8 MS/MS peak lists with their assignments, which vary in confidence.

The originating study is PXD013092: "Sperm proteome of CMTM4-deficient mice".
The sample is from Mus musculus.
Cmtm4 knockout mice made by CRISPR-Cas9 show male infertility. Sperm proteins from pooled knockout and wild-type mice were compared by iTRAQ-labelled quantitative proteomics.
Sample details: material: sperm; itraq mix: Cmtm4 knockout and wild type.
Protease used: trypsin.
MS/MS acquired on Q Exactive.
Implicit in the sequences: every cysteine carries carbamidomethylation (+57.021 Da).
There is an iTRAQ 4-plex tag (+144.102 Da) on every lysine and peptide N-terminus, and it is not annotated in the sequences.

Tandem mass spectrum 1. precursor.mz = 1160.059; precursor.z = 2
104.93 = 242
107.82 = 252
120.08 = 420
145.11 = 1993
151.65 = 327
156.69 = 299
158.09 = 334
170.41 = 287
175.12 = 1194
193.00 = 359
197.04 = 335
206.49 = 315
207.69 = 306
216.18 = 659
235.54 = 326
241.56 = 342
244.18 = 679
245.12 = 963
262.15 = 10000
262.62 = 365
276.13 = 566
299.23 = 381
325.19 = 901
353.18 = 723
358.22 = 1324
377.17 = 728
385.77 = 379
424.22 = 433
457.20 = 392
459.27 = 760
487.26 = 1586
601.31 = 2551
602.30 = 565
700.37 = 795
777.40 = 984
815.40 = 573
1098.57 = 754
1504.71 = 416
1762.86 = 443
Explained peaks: 175.12 (y1), 262.15 (y2), 377.17 (y3), 1098.57 (y9), 1504.71 (y13), 244.18 (b1), 358.22 (b2), 487.26 (b3), 601.31 (b4), 700.37 (b5), 815.40 (b6), 158.09 (y1-NH3), 245.12 (y2-NH3), 216.18 (a1), 459.27 (a3), 276.13 (int(FQ)), 457.20 (int(NENV)), 120.08 (imm(F)), 145.11 (tag ion)
Rank 1: VNENVDGSFDYGIFQIN(+0.98)SR [near certain]

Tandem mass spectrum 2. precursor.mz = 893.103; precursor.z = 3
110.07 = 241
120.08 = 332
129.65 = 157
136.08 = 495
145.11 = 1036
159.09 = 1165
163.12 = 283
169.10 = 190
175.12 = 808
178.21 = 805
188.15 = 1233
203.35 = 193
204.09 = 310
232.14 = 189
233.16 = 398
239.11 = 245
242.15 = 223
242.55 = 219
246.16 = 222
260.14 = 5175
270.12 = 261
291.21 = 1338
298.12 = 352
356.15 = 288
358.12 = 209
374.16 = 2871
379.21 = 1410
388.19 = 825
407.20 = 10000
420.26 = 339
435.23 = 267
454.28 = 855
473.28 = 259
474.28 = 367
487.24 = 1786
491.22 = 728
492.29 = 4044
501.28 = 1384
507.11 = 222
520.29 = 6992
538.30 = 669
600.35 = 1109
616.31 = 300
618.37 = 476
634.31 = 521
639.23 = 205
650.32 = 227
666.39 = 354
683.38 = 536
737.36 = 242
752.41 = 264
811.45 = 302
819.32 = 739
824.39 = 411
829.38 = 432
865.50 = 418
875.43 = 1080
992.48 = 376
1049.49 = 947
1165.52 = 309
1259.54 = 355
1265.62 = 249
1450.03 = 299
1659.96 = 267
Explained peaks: 175.12 (y1), 435.23 (y3), 650.32 (y5), 737.36 (y6), 824.39 (y7), 992.48 (y9), 1049.49 (y10), 260.14 (b1), 388.19 (b2), 501.28 (b3), 600.35 (b4), 683.38 (b5-H2O), 811.45 (b6-H2O), 232.14 (a1), 473.28 (a3), 136.08 (imm(Y)), 159.09 (imm(W)), 145.11 (tag ion)
Rank 1: DQLVTQLQWQEN(+0.98)GPASSNTPYR [likely]; DQLVTQLQWQ(+0.98)ENGPASSNTPYR [long shot]

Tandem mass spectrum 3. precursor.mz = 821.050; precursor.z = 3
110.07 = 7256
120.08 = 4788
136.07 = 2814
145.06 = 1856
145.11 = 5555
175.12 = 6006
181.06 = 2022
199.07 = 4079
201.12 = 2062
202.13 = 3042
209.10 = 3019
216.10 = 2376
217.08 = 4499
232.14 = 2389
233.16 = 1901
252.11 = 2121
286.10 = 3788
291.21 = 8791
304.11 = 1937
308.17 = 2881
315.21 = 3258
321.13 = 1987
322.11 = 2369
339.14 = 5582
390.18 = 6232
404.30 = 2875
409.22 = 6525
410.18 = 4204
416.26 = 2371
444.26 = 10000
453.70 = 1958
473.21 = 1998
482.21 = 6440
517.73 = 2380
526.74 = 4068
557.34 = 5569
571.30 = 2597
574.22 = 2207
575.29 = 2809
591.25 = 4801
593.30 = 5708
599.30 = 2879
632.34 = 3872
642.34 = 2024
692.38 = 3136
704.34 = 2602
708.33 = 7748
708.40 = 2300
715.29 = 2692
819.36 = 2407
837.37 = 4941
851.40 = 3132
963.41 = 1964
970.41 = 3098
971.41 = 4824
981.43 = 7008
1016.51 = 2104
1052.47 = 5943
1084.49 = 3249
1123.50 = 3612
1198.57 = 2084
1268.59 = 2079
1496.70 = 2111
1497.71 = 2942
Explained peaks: 390.18 (y3), 591.25 (y5), 704.34 (y6), 851.40 (y7), 308.17 (b1), 409.22 (b2), 593.30 (b4), 708.33 (b5), 837.37 (b6), 981.43 (b8), 1052.47 (b9), 1123.50 (b10), 574.22 (y5-NH3), 575.29 (b4-H2O), 819.36 (b6-H2O), 963.41 (b8-H2O), 216.10 (int(SGA)), 286.10 (int(SES-H2O)), 304.11 (int(SES)), 321.13 (int(SNH-H2O)), 339.14 (int(SNH)), 410.18 (int(SNHA)), 110.07 (imm(H)), 120.08 (imm(F)), 136.07 (imm(Y)), 145.11 (tag ion)
Rank 1: YTPSN(+0.98)ESGAAASESLFISNHAY [near certain]

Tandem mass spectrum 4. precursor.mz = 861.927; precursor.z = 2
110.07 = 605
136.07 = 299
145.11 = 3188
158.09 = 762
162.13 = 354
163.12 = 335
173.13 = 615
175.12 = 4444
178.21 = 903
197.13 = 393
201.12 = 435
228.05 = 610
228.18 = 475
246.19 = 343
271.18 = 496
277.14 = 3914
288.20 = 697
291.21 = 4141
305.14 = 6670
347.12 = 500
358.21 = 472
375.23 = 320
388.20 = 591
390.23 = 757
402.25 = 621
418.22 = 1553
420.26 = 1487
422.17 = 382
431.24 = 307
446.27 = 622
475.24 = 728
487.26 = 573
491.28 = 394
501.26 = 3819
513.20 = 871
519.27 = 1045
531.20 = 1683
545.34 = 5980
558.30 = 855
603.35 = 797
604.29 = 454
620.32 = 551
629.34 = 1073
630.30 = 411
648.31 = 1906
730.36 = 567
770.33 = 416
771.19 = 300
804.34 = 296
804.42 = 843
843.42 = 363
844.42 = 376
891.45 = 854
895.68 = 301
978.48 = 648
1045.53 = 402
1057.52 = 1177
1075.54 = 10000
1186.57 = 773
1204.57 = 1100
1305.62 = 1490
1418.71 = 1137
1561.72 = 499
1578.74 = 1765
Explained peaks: 175.12 (y1), 288.20 (y2), 375.23 (y3), 446.27 (y4), 545.34 (y5), 804.42 (y8), 891.45 (y9), 978.48 (y10), 1075.54 (y11), 1204.57 (y12), 1305.62 (y13), 1418.71 (y14), 305.14 (b1), 418.22 (b2), 519.27 (b3), 648.31 (b4), 158.09 (y1-NH3), 271.18 (y2-NH3), 358.21 (y3-NH3), 1057.52 (y11-H2O), 1186.57 (y12-H2O), 501.26 (b3-H2O), 630.30 (b4-H2O), 277.14 (a1), 390.23 (a2), 491.28 (a3), 620.32 (a4), 173.13 (int(SI-CO)), 201.12 (int(SI)), 347.12 (int(SGSD)), 531.20 (int(PSSGSD)), 145.11 (tag ion)
Rank 1: CLTEPSSGSDVASIR [near certain]

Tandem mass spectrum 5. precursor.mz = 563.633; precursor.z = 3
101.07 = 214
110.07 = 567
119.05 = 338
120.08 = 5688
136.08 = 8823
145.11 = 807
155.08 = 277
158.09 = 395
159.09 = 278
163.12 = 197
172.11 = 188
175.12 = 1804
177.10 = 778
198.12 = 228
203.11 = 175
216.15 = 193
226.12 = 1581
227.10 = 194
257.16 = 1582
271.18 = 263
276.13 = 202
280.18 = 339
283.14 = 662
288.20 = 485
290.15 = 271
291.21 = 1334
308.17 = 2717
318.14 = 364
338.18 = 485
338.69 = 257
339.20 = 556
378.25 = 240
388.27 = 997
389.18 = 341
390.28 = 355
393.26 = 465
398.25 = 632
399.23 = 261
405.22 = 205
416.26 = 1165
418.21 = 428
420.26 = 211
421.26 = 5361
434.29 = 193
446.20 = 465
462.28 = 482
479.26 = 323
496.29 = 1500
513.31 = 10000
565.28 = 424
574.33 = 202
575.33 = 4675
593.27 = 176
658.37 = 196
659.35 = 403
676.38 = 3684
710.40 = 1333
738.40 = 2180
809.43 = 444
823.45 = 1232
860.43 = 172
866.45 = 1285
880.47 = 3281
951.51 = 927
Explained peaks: 175.12 (y1), 288.20 (y2), 416.26 (y3), 513.31 (y4), 257.16 (y4++), 676.38 (y5), 338.69 (y5++), 823.45 (y6), 880.47 (y7), 951.51 (y8), 308.17 (b1), 421.26 (b2), 575.33 (b4), 738.40 (b5), 809.43 (b6), 866.45 (b7), 158.09 (y1-NH3), 271.18 (y2-NH3), 398.25 (y3-H2O), 399.23 (y3-NH3), 496.29 (y4-NH3), 659.35 (y5-NH3), 280.18 (a1), 393.26 (a2), 710.40 (a5), 155.08 (int(PG)), 198.12 (int(PQ-CO)), 226.12 (int(PQ)), 276.13 (int(AGF)), 318.14 (int(PGY)), 339.20 (int(PQL)), 389.18 (int(YPQ)), 446.20 (int(PGYAG)), 593.27 (int(PGYAGF)), 101.07 (imm(Q)), 120.08 (imm(F)), 136.08 (imm(Y)), 145.11 (tag ion)
Rank 1: YIPGYAGFYPQLR [near certain]

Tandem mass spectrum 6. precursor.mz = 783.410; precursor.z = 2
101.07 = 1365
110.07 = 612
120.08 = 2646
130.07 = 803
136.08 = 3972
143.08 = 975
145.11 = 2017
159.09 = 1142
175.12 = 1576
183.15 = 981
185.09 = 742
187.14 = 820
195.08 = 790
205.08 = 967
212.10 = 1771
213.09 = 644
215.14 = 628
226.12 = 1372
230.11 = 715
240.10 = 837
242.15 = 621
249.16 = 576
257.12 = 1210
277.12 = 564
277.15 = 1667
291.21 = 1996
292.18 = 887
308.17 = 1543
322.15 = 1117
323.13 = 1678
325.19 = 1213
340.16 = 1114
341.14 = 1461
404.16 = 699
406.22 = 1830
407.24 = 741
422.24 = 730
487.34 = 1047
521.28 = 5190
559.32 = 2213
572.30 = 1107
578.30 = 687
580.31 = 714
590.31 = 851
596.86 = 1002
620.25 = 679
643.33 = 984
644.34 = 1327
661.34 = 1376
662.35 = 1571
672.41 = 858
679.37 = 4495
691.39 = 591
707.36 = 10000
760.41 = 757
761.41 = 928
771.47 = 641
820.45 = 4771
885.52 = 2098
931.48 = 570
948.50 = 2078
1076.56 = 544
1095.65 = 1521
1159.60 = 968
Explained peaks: 205.08 (y2), 308.17 (b1), 407.24 (b2), 521.28 (b3), 707.36 (b4), 820.45 (b5), 948.50 (b6), 1076.56 (b7), 931.48 (b6-NH3), 1159.60 (b8-H2O), 679.37 (a4), 101.07 (imm(Q)), 136.08 (imm(Y)), 159.09 (imm(W)), 145.11 (tag ion)
Rank 1: YVNWIQQTIAAN(+0.98) [very likely]

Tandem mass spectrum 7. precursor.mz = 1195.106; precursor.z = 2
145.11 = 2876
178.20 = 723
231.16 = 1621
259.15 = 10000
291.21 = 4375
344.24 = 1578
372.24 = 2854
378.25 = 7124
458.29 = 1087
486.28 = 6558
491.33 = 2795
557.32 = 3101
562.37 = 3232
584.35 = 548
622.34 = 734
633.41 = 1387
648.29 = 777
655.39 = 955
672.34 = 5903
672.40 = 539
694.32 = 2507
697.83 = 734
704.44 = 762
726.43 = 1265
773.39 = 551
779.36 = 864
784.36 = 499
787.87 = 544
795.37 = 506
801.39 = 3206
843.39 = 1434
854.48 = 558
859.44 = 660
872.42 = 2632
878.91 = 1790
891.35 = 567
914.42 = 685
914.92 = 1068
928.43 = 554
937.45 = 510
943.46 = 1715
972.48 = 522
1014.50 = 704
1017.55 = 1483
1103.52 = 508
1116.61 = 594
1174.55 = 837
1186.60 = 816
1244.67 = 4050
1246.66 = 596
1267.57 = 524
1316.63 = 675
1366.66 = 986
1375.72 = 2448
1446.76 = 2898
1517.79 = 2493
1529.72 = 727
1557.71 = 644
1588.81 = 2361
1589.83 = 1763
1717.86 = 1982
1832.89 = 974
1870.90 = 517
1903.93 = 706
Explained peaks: none
Rank 1: none found

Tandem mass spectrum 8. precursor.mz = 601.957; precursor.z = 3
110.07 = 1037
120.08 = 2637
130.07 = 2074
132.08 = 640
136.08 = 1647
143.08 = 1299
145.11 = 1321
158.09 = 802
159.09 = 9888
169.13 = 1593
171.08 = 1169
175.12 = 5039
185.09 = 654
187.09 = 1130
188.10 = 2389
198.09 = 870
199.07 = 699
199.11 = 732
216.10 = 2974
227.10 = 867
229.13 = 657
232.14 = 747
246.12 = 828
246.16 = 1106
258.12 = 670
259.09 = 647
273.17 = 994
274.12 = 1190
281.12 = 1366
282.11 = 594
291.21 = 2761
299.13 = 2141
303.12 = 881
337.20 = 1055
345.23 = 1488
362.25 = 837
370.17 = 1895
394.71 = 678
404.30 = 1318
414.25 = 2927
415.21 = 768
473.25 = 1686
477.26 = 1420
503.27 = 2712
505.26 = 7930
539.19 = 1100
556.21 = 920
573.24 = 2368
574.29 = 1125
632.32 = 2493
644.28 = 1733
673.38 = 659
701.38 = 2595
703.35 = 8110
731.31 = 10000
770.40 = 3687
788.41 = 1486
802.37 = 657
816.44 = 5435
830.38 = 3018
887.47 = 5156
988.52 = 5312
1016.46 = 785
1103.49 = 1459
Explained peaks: 175.12 (y1), 573.24 (y4), 644.28 (y5), 731.31 (y6), 830.38 (y7), 1016.46 (y8), 1103.49 (y9), 232.14 (b1), 345.23 (b2), 505.26 (b3), 701.38 (b5), 788.41 (b6), 158.09 (y1-NH3), 556.21 (y4-NH3), 770.40 (b6-H2O), 477.26 (a3), 673.38 (a5), 246.12 (int(SW-CO)), 258.12 (int(AW)), 274.12 (int(SW)), 159.09 (imm(W)), 145.11 (tag ion)
Rank 1: SLCPVSWVSAWD(-18.01)DR [toss-up]; SLCPVSWVSAWDD(-18.01)R [toss-up]